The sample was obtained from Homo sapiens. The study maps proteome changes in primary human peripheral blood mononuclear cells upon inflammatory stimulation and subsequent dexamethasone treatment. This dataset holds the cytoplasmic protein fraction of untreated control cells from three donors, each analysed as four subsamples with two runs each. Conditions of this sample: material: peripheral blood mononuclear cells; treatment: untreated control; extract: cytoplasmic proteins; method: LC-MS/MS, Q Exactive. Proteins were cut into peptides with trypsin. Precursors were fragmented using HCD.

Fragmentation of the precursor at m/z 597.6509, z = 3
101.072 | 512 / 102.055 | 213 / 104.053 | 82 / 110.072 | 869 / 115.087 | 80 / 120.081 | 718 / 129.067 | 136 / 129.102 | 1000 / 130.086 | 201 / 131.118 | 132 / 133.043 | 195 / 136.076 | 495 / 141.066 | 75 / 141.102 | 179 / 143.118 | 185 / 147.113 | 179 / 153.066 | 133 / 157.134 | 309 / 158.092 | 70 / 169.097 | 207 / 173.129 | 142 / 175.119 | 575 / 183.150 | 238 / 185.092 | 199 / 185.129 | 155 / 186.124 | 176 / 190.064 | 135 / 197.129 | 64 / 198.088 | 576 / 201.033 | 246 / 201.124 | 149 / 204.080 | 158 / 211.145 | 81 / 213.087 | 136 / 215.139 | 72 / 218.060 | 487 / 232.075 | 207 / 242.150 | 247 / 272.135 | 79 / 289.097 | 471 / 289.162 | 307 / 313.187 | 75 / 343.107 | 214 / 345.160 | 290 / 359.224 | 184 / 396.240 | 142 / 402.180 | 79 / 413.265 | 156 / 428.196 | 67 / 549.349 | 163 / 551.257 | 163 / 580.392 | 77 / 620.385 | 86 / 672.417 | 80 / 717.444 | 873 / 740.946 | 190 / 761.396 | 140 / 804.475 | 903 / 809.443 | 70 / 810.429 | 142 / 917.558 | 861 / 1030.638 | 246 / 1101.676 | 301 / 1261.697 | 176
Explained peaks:
175.119 → y1 +R
549.349 → y4 +FKV
620.385 → y5 +A
717.444 → y6 +P
359.224 → y6 2+
804.475 → y7 +S
917.558 → y8 +L
1030.638 → y9 +I
1101.676 → y10 +A
1261.697 → y11 +C[Carbamidomethyl]
218.060 → b2 +GC[Carbamidomethyl]
289.097 → b3 +A
402.180 → b4 +L
158.092 → y1-NH3
190.064 → a2
313.187 → int ALQ
345.160 → int C[Carbamidomethyl]AL
101.072 → Q immonium
120.081 → F immonium
133.043 → C(cam) immonium
What it could be:
1) GC[Carbamidomethyl]ALQC[Carbamidomethyl]AILSPAFKVR - 0.99
Chemical formula: C78H131N23O21S2
Explained intensity: 45%
Neutral mass: 1789.931 Da
Residues the ladder does not order: G1-C2, F13-V15